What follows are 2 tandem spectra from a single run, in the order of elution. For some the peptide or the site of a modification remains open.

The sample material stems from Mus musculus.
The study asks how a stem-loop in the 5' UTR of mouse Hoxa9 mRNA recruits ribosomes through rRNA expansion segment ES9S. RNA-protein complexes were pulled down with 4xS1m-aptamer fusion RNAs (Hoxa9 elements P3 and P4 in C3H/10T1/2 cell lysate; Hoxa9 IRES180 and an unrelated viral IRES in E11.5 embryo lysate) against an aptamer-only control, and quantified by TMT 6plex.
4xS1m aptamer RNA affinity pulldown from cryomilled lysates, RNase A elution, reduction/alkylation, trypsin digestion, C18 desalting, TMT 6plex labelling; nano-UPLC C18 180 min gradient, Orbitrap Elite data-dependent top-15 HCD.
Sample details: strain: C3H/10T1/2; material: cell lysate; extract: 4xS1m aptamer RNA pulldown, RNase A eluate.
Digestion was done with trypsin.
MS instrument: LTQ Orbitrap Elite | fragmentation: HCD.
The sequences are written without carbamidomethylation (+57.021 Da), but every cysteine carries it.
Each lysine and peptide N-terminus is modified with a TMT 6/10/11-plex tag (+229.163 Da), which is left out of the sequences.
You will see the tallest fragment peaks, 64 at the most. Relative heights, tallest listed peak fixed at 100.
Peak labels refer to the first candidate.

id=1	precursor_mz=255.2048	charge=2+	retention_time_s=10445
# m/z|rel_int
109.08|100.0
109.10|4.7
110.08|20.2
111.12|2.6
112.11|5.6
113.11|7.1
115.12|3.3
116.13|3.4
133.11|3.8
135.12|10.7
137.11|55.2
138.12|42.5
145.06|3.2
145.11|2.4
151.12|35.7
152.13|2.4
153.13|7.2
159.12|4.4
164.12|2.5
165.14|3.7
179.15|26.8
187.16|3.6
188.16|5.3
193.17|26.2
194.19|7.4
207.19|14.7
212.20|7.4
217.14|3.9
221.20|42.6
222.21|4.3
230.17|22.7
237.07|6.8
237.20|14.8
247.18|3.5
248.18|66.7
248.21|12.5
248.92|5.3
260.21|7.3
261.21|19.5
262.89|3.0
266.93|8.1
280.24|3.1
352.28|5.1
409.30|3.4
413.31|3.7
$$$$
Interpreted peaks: none made
Rank 1: unknown

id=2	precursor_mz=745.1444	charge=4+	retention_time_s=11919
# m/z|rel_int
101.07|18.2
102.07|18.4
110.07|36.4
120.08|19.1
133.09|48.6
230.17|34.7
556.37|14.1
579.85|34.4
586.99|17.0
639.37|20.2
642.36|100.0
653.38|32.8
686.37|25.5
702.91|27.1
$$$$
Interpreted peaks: none made
Rank 1: none found